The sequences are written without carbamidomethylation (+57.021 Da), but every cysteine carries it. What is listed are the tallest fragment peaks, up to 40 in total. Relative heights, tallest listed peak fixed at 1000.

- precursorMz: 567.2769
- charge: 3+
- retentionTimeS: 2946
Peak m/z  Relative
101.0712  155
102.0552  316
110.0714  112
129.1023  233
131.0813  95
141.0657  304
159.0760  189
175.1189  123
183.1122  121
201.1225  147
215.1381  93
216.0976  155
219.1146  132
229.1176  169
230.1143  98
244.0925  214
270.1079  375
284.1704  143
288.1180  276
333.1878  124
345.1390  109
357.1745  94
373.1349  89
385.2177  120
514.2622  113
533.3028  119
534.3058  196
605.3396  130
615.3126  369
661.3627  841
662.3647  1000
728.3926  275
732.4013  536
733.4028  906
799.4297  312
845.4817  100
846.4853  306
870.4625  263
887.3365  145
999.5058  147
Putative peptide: IDQESQEAALTETHK 0.99
Theoretical neutral mass: 1698.8061 Da; Mass error: +1.7 ppm; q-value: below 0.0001; Order taken from the database: I1-D2, E4-Q6, H14-K15
Fragment assignments: 284.1704 y2; 385.2177 y3; 514.2622 y4; 615.3126 y5; 728.3926 y6; 799.4297 y7; 870.4625 y8; 999.5058 y9; 229.1176 b2; 357.1745 b3; 129.1023 y1-H2O; 201.1225 a2; 345.1390 internal-QES; 373.1349 internal-DQE; 101.0712 imm Q; 102.0552 imm E; 110.0714 imm H
Likely also present: GTELAGATVTGR [z=2] - 159.0760 b2; 175.1189 y1; 288.1180 b3; 333.1878 y3; 533.3028 y5; 661.3627 y7; 732.4013 y8; 845.4817 y9

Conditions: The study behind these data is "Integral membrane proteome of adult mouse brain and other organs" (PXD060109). Sample organism: Mus musculus. Sample details: genotype: wild type; material: forebrain; extract: integral membrane fraction (carbonate-extracted); time: adult. Digestion protease: trypsin.